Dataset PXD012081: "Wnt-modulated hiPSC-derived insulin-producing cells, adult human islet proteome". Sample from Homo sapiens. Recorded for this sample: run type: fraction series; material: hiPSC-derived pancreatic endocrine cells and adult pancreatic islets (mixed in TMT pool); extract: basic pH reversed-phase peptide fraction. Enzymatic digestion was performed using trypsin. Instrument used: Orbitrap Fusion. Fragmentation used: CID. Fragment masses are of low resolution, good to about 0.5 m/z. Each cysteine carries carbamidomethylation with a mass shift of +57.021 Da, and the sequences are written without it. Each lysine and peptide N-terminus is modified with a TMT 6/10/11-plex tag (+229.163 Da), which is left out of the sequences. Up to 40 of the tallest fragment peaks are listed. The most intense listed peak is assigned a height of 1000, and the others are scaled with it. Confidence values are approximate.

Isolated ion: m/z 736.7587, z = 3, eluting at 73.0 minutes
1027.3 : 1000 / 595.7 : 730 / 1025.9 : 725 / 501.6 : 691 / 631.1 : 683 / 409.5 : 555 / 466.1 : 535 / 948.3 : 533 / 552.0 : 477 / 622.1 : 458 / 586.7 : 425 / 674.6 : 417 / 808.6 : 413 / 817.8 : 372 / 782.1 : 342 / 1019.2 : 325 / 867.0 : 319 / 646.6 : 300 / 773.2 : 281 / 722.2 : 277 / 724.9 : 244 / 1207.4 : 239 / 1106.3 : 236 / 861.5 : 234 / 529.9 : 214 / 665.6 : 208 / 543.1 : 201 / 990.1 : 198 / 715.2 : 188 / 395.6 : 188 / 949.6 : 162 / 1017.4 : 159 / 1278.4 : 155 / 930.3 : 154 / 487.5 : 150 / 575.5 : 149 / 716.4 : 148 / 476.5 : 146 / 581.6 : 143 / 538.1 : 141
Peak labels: 861.5: y8, 948.3: y9 +S, 1019.2: y10 +A, 1106.3: y11 +S, 1207.4: y12 +T, 1278.4: y13 +A, 409.5: b3++ +TKE, 552.0: b6++ +LAT, 631.1: b8++ +SA, 674.6: b9++ +S, 782.1: b11++ +QS, 817.8: b12++ +A, 867.0: b13++ +V, 1017.4: b16++ +STL, 715.2: y7-H2O, 773.2: b11-H2O++ or b11-NH3++
Peptide matches:
1. TKELATSASQSAVSTLR - 99%
PTMs: only the fixed ones
Error: +0.7 ppm
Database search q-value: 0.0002
Protein match: Laminin subunit alpha-1 (LAMA1, P25391)
Neutral mass: 2207.254 Da